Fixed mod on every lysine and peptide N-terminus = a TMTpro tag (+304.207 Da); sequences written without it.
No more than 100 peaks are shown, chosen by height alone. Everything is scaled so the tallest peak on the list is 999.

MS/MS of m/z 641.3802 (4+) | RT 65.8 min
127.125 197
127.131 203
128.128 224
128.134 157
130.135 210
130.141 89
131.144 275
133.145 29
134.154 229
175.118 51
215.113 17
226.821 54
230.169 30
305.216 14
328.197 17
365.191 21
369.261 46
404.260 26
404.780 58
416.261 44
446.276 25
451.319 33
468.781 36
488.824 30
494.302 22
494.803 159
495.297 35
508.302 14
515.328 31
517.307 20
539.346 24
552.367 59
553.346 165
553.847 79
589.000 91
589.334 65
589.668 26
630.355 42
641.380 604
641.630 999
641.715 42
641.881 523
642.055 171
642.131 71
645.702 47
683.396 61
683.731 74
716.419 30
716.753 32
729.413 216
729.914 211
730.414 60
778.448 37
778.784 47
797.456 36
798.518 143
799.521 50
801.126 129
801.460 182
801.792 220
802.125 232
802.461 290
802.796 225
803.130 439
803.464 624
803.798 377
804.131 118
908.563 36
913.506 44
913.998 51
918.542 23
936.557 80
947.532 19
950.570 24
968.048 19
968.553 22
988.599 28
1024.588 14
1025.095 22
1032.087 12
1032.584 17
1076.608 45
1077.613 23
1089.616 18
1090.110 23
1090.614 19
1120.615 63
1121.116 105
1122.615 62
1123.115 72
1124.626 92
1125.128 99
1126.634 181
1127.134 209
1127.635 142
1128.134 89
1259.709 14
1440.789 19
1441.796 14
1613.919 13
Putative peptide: KAPAEPQRYDAVLVAIGR [confident, 99%]
Modified residues: only the fixed ones; Elemental formula: C103[13C]14H194N28[15N]4O31; Calculated mass: 2561.4939 Da; Share of listed intensity explained: 52%; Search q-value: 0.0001; Measured neutral mass: 2561.492 Da; Order taken from the database: P3-A4, P6-R8, Y9-D10, A11-V12, A15-G17
Peak annotations: reporter ion at 127.125, reporter ion at 127.131, reporter ion at 128.128, reporter ion at 128.134, reporter ion at 130.135, reporter ion at 130.141, reporter ion at 131.144, reporter ion at 133.145, reporter ion at 134.154, y_1 at 175.118, y_2-NH3 at 215.113, tag ion at 305.216, y_3-NH3 at 328.197, b_1 2+ at 369.261, b_2 2+ at 404.780, y_4 at 416.261, b_4 2+ at 488.824, y_5 at 515.328, b_5 2+ at 553.346, b_5 2+ M+1 at 553.847, b_10 3+ at 589.000, b_10 3+ M+1 at 589.334, b_10 3+ M+2 at 589.668, precursor 4+ at 641.380, precursor 4+ M+1 at 641.630, precursor 4+ M+2 at 641.881, precursor 4+ M+3 at 642.131, b_12 3+ at 645.702, b_13 3+ at 683.396, b_13 3+ M+1 at 683.731, b_14 3+ at 716.419, b_14 3+ M+1 at 716.753, y_13 2+ at 729.413, y_13 2+ M+1 at 729.914, y_13 2+ M+2 at 730.414, y_8 at 798.518, y_8 M+1 at 799.521, y_17 2+ at 913.506, b_12 2+ at 968.048, b_12 2+ M+1 at 968.553, b_13 2+ at 1024.588, b_13 2+ M+1 at 1025.095, y_10 at 1076.608, y_10 M+1 at 1077.613, y_13-NH3 at 1440.789, y_13-NH3 M+1 at 1441.796

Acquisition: Digestion protease: trypsin. Instrument of acquisition: Orbitrap Fusion Lumos.